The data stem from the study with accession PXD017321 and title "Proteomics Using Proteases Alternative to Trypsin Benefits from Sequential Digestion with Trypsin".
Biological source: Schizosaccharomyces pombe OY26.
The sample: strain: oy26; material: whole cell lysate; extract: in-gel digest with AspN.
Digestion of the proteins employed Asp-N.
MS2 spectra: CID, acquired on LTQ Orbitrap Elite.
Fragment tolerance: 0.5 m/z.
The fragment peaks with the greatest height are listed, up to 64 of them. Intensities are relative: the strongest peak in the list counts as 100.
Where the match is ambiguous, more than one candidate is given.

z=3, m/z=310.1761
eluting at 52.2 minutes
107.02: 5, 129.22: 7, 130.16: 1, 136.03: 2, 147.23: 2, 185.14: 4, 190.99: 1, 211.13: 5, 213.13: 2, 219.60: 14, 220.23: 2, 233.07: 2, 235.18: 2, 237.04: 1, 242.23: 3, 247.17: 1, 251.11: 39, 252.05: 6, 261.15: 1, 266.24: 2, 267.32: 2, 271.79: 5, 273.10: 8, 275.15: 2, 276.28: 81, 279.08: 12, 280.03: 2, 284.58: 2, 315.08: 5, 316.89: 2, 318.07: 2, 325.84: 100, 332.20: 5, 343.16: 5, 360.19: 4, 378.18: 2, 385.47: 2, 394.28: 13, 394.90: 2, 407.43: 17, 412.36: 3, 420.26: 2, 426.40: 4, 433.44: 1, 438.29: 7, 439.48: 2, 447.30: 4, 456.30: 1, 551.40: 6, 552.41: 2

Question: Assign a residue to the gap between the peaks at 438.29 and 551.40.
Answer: A residue mass of 113.08, that of leucine or isoleucine (L/I), matches the observed gap of 113.11.

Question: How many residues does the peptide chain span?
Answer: A total of 7 residues.

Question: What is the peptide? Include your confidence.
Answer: {"DYVLKYK": "98%"}

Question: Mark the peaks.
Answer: 219.60 -> y3++; 251.11 -> a2+; 276.28 -> y4++; 279.08 -> b2+; 325.84 -> y5++; 360.19 -> b3-H2O+; 378.18 -> b3+; 407.43 -> y6++; 438.29 -> y3+; 439.48 -> y3+ isotope; 551.40 -> y4+; 552.41 -> y4+ isotope

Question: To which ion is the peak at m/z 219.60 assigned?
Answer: m/z 219.60 corresponds to y3++, i.e. the last 3 residues (KYK), charge 2+.